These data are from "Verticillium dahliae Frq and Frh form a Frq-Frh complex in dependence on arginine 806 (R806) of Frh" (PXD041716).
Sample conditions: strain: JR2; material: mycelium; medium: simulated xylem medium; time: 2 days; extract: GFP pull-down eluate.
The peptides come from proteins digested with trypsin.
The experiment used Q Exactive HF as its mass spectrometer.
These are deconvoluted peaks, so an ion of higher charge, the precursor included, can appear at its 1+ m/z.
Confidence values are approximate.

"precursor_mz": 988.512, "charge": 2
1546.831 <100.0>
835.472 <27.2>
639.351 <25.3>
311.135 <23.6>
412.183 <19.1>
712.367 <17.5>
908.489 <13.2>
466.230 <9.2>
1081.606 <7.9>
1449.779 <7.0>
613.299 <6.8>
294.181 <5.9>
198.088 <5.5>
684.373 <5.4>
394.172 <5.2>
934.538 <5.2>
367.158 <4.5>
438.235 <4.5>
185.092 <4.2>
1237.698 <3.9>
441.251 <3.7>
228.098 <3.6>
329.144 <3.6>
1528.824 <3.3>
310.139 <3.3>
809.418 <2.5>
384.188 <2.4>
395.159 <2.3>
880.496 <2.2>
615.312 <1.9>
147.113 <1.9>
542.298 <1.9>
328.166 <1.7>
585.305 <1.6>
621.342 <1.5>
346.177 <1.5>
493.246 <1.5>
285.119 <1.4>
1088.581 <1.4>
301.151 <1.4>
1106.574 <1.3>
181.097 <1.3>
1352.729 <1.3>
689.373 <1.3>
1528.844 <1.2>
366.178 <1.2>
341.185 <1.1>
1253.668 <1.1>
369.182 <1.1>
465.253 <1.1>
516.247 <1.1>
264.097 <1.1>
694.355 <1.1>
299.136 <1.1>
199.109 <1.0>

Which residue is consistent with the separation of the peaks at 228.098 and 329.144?
Difference 101.046, in line with threonine (T) (residue mass 101.048).

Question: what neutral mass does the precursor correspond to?
1975.009 Da, which is the difference m/z − 1.00728 multiplied by 2.

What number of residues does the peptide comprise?
18 residues long.

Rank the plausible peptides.
[+42.0106]-ANTTPPDGVFVPVPTFFK
Match probability: 99%
Next best: none found

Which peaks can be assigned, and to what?
y1 (147.113), internal-TP-H2O (181.097), internal-TP (199.109), b2 (228.098), y2 (294.181), a3 (301.151), internal-PPD (310.139), b3-H2O (311.135), internal-PTF-H2O (328.166), b3 (329.144), internal-PTF (346.177), internal-PPDG (367.158), b4-H2O (412.183), y3 (441.251), internal-PPDGV (466.230), internal-PTFF (493.246), internal-PDGVF (516.247), y4 (542.298), internal-PPDGVF (613.299), internal-PDGVFV (615.312), y5-H2O (621.342), y5 (639.351), y7 (835.472), y8 (934.538), y9 (1081.606), y11 (1237.698), y12 (1352.729), y13 (1449.779), y14-H2O (1528.824), y14 (1546.831)

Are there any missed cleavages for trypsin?
There are none.